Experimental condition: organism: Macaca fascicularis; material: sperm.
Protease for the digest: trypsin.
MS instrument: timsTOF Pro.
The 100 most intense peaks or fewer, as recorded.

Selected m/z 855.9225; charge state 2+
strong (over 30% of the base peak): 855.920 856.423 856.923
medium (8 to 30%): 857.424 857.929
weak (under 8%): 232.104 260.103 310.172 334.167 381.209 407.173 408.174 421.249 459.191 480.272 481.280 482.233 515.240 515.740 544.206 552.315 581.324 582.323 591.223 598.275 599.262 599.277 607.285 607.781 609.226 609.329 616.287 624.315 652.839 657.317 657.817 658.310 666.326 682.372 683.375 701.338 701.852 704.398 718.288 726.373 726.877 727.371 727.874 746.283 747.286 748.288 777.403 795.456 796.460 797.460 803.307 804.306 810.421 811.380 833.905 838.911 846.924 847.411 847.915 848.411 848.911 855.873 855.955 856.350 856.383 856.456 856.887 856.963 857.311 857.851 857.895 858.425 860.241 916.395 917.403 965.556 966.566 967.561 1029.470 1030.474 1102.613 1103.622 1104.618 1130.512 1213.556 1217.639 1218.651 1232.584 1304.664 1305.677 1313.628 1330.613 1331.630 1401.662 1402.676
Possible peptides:
- C[Carbamidomethyl]VFSDHGLLTTVAYK, probability 0.99
Theoretical neutral mass: 1709.8447 Da | Cleavages seen: 12 of 14 | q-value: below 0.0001 | Stretches of unproven order: C1-V2, Y14-K15
Peak identities:
| m/z | ion |
|---|---|
| 310.172 | y2 +YK |
| 381.209 | y3 +A |
| 480.272 | y4 +V |
| 581.324 | y5 +T |
| 682.372 | y6 +T |
| 795.456 | y7 +L |
| 965.556 | y9 +GL |
| 1102.613 | y10 +H |
| 1217.639 | y11 +D |
| 609.329 | y11^2+ |
| 1304.664 | y12 +S |
| 652.839 | y12^2+ |
| 726.373 | y13^2+ +F |
| 260.103 | b2 +C[Carbamidomethyl]V |
| 407.173 | b3 +F |
| 609.226 | b5 +SD |
| 746.283 | b6 +H |
| 803.307 | b7 +G |
| 916.395 | b8 +L |
| 1029.470 | b9 +L |
| 515.240 | b9^2+ |
| 1130.512 | b10 +T |
| 616.287 | b11^2+ +T |
| 1330.613 | b12 +V |
| 1401.662 | b13 +A |
| 701.338 | b13^2+ |
| 591.223 | b5-H2O |
| 1213.556 | b11-H2O |
| 607.285 | b11-H2O^2+ |
| 718.288 | a6 |
| 846.924 | precursor-H2O^2+ |
| 847.411 | precursor-NH3^2+ |
| 855.920 | precursor^2+ |
| 421.249 | int(HGLL) |
| 481.280 | y4 iso1 |
| 515.740 | b9^2+ iso1 |
| 582.323 | y5 iso1 |
| 607.781 | b11-H2O^2+ iso1 |
| 683.375 | y6 iso1 |
| 726.877 | y13^2+ iso1 |
| 727.371 | y13^2+ iso2 |
| 727.874 | y13^2+ iso3 |
| 747.286 | b6 iso1 |
| 748.288 | b6 iso2 |
| 796.460 | y7 iso1 |
| 797.460 | y7 iso2 |
| 804.306 | b7 iso1 |
| 847.915 | precursor-NH3^2+ iso1 |
| 848.411 | precursor-NH3^2+ iso2 |
| 848.911 | precursor-NH3^2+ iso3 |
| 917.403 | b8 iso1 |
| 966.566 | y9 iso1 |
| 967.561 | y9 iso2 |
| 1030.474 | b9 iso1 |
| 1103.622 | y10 iso1 |
| 1104.618 | y10 iso2 |
| 1218.651 | y11 iso1 |
| 1305.677 | y12 iso1 |
| 1402.676 | b13 iso1 |